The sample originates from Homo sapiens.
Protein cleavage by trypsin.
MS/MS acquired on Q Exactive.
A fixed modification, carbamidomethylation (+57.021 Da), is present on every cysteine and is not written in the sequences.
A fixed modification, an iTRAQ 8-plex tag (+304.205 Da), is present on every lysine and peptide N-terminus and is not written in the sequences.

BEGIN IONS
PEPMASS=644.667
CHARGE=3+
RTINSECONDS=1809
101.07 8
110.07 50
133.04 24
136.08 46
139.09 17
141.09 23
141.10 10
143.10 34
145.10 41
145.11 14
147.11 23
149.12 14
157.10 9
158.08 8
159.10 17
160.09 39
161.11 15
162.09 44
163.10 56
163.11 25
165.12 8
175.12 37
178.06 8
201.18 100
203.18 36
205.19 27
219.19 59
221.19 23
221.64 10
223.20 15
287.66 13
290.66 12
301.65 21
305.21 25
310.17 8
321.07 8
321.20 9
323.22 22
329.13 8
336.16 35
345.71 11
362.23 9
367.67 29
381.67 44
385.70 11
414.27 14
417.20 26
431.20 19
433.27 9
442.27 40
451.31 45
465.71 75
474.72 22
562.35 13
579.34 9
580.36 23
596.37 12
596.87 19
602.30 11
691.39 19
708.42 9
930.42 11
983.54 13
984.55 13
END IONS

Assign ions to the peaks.
451.31: y1 +K
580.36: y2 +E
708.42: y3 +Q
984.55: y5 +YL
442.27: b1 +H
221.64: b1++
602.30: b2 +C
301.65: b2++
381.67: b3++ +C
431.20: b4++ +V
474.72: b5++ +S
562.35: y2-H2O
691.39: y3-NH3
345.71: y3-H2O++
930.42: b5-H2O
465.71: b5-H2O++
414.27: a1
101.07: immonium Q
110.07: immonium H
133.04: immonium C(cam)
136.08: immonium Y
305.21: cleaved tag

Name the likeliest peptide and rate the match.
HCCVSYLQEK, firm

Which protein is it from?
Fibulin-2 (FBLN2, P98095), residues 478 to 487.